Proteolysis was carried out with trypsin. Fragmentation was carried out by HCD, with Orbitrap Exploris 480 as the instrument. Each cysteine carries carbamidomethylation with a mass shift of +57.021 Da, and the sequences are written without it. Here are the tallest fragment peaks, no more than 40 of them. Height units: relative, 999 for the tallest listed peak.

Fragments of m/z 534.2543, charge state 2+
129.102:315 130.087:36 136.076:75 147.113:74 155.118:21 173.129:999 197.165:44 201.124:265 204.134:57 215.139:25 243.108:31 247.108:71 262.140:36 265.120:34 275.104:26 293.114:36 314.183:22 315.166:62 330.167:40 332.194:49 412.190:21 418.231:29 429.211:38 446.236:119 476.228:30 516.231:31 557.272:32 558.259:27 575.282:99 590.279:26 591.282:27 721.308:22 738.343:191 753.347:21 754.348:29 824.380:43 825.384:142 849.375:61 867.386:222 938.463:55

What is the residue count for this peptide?
9 amino acid residues.

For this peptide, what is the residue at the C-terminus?
Lysine, K.

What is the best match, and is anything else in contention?
SLEYENQGK
Chance of being right: 99%
Competing matches: nothing close

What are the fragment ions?
147.113 [y1]; 204.134 [y2]; 332.194 [y3]; 446.236 [y4]; 575.282 [y5]; 738.343 [y6]; 867.386 [y7]; 201.124 [b2]; 330.167 [b3]; 129.102 [y1-H2O]; 130.087 [y1-NH3]; 314.183 [y3-H2O]; 315.166 [y3-NH3]; 429.211 [y4-NH3]; 557.272 [y5-H2O]; 558.259 [y5-NH3]; 849.375 [y7-H2O]; 173.129 [a2]; 243.108 [NQ internal]; 265.120 [EY-CO internal]; 275.104 [EY-H2O internal]; 293.114 [EY internal]; 136.076 [immonium Y]

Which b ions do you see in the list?
b2 and b3.

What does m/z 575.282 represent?
m/z 575.282 is y5: the last 5 residues (ENQGK), charge 1+.